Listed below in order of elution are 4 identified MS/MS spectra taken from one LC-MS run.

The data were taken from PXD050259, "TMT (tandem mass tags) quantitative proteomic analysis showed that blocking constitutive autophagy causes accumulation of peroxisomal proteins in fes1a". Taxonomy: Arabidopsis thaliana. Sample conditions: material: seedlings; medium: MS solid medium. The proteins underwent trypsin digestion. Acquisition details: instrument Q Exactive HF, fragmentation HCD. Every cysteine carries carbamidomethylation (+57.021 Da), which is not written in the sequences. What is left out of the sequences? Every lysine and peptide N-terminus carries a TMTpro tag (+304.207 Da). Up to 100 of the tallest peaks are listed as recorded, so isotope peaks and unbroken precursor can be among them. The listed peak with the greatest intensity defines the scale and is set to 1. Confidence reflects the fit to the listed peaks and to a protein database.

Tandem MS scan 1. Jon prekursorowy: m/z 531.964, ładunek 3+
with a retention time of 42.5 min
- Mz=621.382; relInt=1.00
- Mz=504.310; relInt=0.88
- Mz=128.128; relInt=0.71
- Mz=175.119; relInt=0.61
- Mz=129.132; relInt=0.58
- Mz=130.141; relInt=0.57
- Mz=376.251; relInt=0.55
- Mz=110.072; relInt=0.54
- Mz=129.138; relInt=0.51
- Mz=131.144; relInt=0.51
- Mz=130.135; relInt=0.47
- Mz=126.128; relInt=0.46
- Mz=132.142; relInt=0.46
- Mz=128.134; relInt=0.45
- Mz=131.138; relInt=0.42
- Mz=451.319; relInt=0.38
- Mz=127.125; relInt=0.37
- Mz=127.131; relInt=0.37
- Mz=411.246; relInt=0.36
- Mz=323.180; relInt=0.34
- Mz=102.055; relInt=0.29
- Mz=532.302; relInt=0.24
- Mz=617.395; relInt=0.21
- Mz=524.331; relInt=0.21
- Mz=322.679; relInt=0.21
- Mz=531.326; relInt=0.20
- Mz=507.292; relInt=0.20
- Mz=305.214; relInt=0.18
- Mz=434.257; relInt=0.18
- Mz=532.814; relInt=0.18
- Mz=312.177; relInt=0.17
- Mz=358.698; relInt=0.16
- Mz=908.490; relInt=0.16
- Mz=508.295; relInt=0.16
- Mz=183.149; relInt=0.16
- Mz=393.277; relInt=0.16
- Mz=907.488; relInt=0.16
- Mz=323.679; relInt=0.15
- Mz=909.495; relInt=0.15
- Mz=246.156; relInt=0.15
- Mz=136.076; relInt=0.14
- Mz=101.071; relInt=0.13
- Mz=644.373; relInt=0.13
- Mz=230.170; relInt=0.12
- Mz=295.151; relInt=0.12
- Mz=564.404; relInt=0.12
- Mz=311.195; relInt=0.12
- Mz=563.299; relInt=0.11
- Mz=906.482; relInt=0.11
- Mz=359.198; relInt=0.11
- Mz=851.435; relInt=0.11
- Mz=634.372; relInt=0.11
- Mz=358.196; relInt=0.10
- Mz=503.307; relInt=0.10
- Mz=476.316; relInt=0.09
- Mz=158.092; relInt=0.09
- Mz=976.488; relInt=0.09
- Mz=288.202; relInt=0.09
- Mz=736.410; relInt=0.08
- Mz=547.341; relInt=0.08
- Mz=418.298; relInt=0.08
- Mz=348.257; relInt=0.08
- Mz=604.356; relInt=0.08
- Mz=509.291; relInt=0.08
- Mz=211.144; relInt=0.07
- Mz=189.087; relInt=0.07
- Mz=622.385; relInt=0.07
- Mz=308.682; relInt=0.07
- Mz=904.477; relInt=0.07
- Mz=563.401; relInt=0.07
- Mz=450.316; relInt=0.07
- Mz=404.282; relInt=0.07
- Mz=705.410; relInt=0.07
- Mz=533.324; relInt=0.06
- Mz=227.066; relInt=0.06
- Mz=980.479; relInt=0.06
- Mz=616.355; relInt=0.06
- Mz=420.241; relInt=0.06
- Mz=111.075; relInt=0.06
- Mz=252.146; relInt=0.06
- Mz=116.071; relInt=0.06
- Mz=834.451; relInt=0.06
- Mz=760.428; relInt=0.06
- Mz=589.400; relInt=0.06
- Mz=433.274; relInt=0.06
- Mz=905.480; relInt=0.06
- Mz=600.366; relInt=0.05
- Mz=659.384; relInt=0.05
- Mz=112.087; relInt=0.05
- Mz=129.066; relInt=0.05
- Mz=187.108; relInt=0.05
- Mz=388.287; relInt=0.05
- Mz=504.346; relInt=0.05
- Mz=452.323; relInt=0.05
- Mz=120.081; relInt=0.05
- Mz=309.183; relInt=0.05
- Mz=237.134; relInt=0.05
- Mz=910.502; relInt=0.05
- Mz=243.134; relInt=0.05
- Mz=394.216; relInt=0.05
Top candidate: EISAETQGVVTR, 0.90
Ion assignments: 101.071 [Imm-Q]; 102.055 [Imm-E]; 112.087 [Imm-R-NH3]; 126.128 [reporter ion]; 127.125 [reporter ion]; 127.131 [reporter ion]; 128.128 [reporter ion]; 128.134 [reporter ion]; 129.132 [reporter ion]; 129.138 [reporter ion]; 130.135 [reporter ion]; 130.141 [reporter ion]; 131.138 [reporter ion]; 131.144 [reporter ion]; 132.142 [reporter ion]; 158.092 [y(1)-NH3]; 175.119 [y(1)]; 305.214 [cleaved tag]; 434.257 [b(1)]; 547.341 [b(2)]; 634.372 [b(3)]; 659.384 [y(6)]; 705.410 [b(4)]; 760.428 [y(7)]; 834.451 [b(5)]
Likely co-fragmented peptide: AQLEDDPIVHR (3+), giving 312.177 [y(2)]; 411.246 [y(3)]; 504.310 [b(2)]; 524.331 [y(4)]; 617.395 [b(3)]; 621.382 [y(5)]; 736.410 [y(6)]; 851.435 [y(7)]; 976.488 [b(6)]; 980.479 [y(8)]

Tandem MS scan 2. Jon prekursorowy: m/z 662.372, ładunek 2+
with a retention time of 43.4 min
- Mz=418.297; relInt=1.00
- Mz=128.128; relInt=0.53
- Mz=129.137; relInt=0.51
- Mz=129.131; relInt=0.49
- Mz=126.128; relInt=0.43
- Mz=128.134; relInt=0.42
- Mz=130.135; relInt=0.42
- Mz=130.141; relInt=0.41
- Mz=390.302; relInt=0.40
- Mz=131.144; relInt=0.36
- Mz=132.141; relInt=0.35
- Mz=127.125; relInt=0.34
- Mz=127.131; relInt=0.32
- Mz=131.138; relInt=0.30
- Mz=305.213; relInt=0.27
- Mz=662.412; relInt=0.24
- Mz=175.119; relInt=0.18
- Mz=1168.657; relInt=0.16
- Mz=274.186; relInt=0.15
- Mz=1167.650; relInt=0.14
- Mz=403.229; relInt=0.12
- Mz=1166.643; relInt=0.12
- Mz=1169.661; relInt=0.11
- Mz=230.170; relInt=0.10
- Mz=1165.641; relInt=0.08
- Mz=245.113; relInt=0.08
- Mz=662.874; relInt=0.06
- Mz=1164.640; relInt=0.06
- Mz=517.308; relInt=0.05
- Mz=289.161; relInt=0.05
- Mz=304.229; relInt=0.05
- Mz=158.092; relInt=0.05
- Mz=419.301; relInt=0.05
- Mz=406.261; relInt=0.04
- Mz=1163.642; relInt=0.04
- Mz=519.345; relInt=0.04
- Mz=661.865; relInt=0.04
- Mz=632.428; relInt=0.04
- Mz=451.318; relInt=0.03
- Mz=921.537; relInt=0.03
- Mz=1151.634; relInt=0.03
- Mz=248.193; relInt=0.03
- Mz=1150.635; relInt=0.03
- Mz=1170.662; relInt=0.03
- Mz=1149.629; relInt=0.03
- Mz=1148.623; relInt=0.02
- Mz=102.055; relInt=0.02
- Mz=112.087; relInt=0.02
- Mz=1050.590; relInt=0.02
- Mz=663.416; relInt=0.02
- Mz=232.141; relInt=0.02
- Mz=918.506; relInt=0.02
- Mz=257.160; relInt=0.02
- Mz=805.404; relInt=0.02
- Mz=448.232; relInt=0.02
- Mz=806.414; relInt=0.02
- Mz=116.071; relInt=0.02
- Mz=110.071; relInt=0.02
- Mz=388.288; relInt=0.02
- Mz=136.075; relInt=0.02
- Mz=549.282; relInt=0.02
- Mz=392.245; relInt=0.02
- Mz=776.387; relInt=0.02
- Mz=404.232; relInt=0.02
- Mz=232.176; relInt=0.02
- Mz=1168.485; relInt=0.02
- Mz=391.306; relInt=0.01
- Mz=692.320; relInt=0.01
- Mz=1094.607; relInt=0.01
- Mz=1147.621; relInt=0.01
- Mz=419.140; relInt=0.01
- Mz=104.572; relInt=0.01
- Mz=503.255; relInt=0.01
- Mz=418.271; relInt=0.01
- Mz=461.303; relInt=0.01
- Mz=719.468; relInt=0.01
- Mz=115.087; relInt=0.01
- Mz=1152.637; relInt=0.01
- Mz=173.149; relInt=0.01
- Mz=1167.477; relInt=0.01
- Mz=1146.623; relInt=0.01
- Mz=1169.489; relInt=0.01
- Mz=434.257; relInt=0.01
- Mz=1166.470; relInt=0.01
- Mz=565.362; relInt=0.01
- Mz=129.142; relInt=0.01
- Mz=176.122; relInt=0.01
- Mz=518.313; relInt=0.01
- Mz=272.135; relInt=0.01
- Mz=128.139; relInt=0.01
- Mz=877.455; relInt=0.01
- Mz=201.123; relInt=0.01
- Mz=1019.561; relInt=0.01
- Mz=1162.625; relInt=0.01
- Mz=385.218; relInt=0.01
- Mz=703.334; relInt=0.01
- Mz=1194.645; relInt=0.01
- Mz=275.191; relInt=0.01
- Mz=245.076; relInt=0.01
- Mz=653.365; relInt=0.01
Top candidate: TIISSDEVR, 0.90
Ion assignments: 102.055 [Imm-E]; 112.087 [Imm-R-NH3]; 126.128 [reporter ion]; 127.125 [reporter ion]; 127.131 [reporter ion]; 128.128 [reporter ion]; 128.134 [reporter ion]; 128.139 [reporter ion]; 129.131 [reporter ion]; 129.137 [reporter ion]; 129.142 [reporter ion]; 130.135 [reporter ion]; 130.141 [reporter ion]; 131.138 [reporter ion]; 131.144 [reporter ion]; 132.141 [reporter ion]; 158.092 [y(1)-NH3]; 175.119 [y(1)]; 176.122 [y(1) 13C]; 257.160 [y(2)-NH3]; 274.186 [y(2)]; 275.191 [y(2) 13C]; 305.213 [cleaved tag]; 385.218 [y(3)-H2O]; 403.229 [y(3)]; 404.232 [y(3) 13C]; 406.261 [b(1)]; 519.345 [b(2)]; 632.428 [b(3)]; 653.365 [parent-H2O^2]; 692.320 [y(6)]; 719.468 [b(4)]; 805.404 [y(7)]; 806.414 [y(7) 13C]; 1149.629 [b(8)]; 1150.635 [b(8) 13C]; 1151.634 [b(8) 13C2]; 1152.637 [b(8) 13C3]

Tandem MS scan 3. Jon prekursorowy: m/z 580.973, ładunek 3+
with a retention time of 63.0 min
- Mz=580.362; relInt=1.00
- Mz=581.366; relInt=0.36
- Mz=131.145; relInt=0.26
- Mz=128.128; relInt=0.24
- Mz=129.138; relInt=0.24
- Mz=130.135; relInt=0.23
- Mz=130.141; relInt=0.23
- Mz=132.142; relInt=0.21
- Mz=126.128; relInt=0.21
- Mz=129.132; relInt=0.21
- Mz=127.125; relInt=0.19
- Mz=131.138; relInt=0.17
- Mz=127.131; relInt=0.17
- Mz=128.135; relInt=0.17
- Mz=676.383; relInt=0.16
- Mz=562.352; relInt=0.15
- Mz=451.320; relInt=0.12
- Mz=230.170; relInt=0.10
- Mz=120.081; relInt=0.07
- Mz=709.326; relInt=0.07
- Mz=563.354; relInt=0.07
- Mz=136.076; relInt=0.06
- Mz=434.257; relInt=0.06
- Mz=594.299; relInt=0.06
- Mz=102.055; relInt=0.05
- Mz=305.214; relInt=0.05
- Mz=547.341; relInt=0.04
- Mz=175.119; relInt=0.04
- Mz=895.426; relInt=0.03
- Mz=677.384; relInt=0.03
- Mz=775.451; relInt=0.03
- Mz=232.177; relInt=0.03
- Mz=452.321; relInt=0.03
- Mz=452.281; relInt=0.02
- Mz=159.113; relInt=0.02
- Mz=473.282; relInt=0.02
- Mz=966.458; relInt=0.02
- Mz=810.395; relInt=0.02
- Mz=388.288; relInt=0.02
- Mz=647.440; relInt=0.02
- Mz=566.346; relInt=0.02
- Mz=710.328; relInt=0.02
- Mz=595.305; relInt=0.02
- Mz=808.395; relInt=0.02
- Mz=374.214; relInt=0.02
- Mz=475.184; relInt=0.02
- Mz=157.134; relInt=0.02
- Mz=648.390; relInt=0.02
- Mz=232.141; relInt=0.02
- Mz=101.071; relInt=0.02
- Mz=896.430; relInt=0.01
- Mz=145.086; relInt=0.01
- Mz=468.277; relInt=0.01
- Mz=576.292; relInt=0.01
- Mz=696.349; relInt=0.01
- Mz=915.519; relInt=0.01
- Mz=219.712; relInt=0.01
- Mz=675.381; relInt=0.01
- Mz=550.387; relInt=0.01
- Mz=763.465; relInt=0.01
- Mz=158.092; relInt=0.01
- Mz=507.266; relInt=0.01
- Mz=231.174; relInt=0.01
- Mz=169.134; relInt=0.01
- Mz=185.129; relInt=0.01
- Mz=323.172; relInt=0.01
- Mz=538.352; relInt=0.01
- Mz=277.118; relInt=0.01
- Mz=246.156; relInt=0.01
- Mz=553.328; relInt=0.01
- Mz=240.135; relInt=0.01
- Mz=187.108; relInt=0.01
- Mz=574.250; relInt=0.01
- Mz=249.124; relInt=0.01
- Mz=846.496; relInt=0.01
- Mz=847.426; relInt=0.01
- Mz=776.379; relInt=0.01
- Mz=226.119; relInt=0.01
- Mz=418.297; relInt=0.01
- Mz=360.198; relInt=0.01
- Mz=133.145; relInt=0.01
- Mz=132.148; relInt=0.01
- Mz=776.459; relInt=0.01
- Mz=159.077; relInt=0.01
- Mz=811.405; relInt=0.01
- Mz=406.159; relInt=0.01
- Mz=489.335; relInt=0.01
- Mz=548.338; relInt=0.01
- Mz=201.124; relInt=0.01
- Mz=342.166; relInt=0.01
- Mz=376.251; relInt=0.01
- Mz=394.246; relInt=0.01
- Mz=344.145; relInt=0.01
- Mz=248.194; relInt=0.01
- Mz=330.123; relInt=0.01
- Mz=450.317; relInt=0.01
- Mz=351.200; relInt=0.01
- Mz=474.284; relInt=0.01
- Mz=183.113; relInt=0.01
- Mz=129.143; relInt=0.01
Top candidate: EIEVASVDSFQGR, 0.99
Ion assignments: 101.071 [Imm-Q]; 102.055 [Imm-E]; 120.081 [Imm-F]; 126.128 [reporter ion]; 127.125 [reporter ion]; 127.131 [reporter ion]; 128.128 [reporter ion]; 128.135 [reporter ion]; 129.132 [reporter ion]; 129.138 [reporter ion]; 129.143 [reporter ion]; 130.135 [reporter ion]; 130.141 [reporter ion]; 131.138 [reporter ion]; 131.145 [reporter ion]; 132.142 [reporter ion]; 132.148 [reporter ion]; 133.145 [reporter ion]; 158.092 [y(1)-NH3]; 175.119 [y(1)]; 232.141 [y(2)]; 305.214 [cleaved tag]; 360.198 [y(3)]; 434.257 [b(1)]; 507.266 [y(4)]; 547.341 [b(2)]; 576.292 [y(5)-H2O]; 594.299 [y(5)]; 595.305 [y(5) 13C]; 648.390 [a(3)]; 676.383 [b(3)]; 677.384 [b(3) 13C]; 709.326 [y(6)]; 710.328 [y(6) 13C]; 775.451 [b(4)]; 776.459 [b(4) 13C]; 808.395 [y(7)]; 846.496 [b(5)]; 895.426 [y(8)]; 896.430 [y(8) 13C]; 966.458 [y(9)]

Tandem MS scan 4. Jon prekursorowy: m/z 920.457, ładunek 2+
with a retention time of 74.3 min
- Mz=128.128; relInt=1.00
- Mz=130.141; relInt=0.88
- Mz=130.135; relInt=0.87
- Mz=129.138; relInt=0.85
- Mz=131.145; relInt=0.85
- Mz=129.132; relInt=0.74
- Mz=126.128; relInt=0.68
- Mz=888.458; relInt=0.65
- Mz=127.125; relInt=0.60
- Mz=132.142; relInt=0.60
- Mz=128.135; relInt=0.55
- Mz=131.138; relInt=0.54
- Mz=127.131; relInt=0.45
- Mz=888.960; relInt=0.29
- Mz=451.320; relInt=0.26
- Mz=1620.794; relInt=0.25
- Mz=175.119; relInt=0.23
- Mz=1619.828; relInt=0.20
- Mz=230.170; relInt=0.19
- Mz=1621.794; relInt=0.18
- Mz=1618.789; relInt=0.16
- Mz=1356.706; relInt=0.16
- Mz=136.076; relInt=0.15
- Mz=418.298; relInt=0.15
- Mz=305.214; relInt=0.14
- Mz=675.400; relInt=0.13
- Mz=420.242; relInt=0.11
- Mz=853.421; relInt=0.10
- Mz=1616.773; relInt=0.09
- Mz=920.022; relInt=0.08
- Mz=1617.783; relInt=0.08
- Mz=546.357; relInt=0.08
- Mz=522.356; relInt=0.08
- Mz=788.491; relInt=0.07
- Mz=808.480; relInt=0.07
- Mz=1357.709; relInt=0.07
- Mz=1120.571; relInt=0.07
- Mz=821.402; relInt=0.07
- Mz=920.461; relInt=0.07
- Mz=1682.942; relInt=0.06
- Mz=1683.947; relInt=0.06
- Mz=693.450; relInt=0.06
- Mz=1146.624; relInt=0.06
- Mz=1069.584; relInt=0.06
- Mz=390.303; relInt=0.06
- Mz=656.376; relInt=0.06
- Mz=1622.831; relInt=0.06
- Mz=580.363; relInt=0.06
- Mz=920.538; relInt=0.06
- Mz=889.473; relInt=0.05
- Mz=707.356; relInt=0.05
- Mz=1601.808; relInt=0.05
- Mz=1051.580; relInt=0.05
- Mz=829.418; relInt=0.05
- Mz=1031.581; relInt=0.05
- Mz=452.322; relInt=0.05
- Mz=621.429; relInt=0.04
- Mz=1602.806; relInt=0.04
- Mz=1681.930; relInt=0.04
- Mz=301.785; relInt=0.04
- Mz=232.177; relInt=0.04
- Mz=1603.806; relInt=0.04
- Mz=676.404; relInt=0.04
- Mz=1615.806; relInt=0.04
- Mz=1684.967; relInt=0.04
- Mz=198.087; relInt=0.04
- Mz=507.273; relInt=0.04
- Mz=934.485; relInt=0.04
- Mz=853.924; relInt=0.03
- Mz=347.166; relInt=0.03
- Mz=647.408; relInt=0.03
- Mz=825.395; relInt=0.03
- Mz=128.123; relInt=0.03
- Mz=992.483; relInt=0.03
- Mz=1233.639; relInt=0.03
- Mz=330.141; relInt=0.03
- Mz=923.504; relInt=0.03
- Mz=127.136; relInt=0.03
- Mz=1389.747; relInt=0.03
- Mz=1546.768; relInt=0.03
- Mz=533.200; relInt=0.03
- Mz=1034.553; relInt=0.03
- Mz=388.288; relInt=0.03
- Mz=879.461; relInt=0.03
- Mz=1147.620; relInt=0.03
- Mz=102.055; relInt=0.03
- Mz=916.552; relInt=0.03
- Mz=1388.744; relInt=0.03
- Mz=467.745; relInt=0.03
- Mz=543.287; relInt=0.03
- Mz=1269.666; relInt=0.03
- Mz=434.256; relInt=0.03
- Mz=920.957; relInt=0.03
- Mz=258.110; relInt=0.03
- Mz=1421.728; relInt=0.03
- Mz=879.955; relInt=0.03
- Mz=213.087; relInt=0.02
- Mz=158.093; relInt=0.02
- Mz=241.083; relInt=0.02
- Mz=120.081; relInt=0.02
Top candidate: DSAENLGELLM(+15.99)GDR, 0.90
Ion assignments: 102.055 [Imm-E]; 126.128 [reporter ion]; 127.125 [reporter ion]; 127.131 [reporter ion]; 127.136 [reporter ion]; 128.123 [reporter ion]; 128.128 [reporter ion]; 128.135 [reporter ion]; 129.132 [reporter ion]; 129.138 [reporter ion]; 130.135 [reporter ion]; 130.141 [reporter ion]; 131.138 [reporter ion]; 131.145 [reporter ion]; 132.142 [reporter ion]; 158.093 [y(1)-NH3]; 175.119 [y(1)]; 305.214 [cleaved tag]; 330.141 [y(3)-NH3]; 347.166 [y(3)]; 420.242 [b(1)]; 507.273 [b(2)]; 543.287 [y(5)-CH4SO]; 656.376 [y(6)-CH4SO]; 707.356 [b(4)]; 821.402 [b(5)]; 888.458 [parent-CH4SO^2]; 888.960 [parent-CH4SO^2 13C]; 920.461 [parent^2]; 920.957 [parent^2 13C]; 934.485 [b(6)]; 1233.639 [b(9)]; 1601.808 [b(13)-CH4SO]; 1602.806 [b(13)-CH4SO 13C]; 1603.806 [b(13)-CH4SO 13C2]
Likely co-fragmented peptide: LQEIQDDLEK (2+), giving 451.320 [y(1)]; 546.357 [b(2)]; 580.363 [y(2)]; 675.400 [b(3)]; 693.450 [y(3)]; 788.491 [b(4)]; 808.480 [y(4)]; 923.504 [y(5)]